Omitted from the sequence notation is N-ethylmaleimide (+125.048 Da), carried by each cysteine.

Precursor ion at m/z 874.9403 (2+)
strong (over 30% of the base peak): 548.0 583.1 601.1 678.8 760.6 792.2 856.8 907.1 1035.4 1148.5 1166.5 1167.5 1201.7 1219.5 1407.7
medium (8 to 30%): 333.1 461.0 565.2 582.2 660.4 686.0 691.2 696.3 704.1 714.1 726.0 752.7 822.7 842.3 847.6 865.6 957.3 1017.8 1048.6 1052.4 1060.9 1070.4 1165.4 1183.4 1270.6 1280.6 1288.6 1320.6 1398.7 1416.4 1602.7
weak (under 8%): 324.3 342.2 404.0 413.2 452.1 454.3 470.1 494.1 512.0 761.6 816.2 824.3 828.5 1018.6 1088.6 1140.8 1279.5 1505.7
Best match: EVISTAIQDIMSGAGEK (99%)
PTMs: none
Elemental formula: C73H125N19O28S
Error: -0.1 ppm
Cleavages seen: 14 of 16
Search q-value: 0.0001
Order taken from the database: E1-V2, G15-E16
Annotation: {"b3-H2O": 324.3, "y3": 333.1, "b3": 342.2, "y4": 404.0, "y9++": 454.3, "y5": 461.0, "b5-H2O": 512.0, "y6": 548.0, "b6-H2O": 583.1, "b6": 601.1, "y7": 678.8, "b7-H2O": 696.3, "y14++": 704.1, "b7": 714.1, "y15++": 760.6, "y8": 792.2, "b8-H2O": 824.3, "b8": 842.3, "precursor-H2O++": 865.6, "y9": 907.1, "b9": 957.3, "y10": 1035.4, "b10-H2O": 1052.4, "b10": 1070.4, "y11": 1148.5, "b11-H2O": 1183.4, "b11": 1201.7, "y12": 1219.5, "b12-H2O": 1270.6, "b12": 1288.6, "y13": 1320.6, "b14-H2O": 1398.7, "y14": 1407.7, "b14": 1416.4, "b16": 1602.7}

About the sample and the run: Digestion of the proteins employed trypsin. Spectra from Orbitrap Fusion Lumos, fragmentation method CID. The fragment scans are low resolution (about ±0.5 m/z).